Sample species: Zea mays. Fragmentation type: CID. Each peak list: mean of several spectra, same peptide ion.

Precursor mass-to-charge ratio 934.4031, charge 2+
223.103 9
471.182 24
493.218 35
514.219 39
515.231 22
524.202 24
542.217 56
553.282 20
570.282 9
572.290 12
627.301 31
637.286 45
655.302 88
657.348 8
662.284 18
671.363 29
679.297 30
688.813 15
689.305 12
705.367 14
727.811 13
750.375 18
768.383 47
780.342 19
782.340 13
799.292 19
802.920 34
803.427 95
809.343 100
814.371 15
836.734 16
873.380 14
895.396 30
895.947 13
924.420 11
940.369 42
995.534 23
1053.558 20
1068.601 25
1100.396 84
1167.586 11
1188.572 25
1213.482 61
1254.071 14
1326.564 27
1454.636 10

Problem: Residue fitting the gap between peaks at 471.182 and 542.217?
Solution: It works out to 71.035, which fits alanine (A) (residue mass 71.037).

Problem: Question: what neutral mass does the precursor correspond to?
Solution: Using (m/z − 1.00728) × 2, the mass is 1866.792 Da.

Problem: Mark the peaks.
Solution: 809.343 y14^2; 655.302 b6; 1100.396 y9; 1213.482 y10; 542.217 b5; 768.383 b7; 637.286 b6-18; 940.369 y8; 514.219 a5; 493.218 y5; 627.301 a6; 679.297 y6; 1326.564 y11; 471.182 b4; 524.202 b5-18; 515.231 a5 iso1; 780.342 y7; 750.375 b7-18; 727.811 y13^2; 1454.636 y13; 223.103 a2

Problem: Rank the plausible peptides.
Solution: SYYGALLC(cam)C(cam)TWSSDGK
Assignment confidence: very high

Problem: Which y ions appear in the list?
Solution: y5, y6, y7, y8, y9, y10, y11, y13 and y14.

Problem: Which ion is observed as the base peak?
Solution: The ion at m/z 809.343 is y14^2, corresponding to the last 14 residues (YGALLCCTWSSDGK), charge 2+.

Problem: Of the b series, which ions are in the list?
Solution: b4, b5, b6 and b7.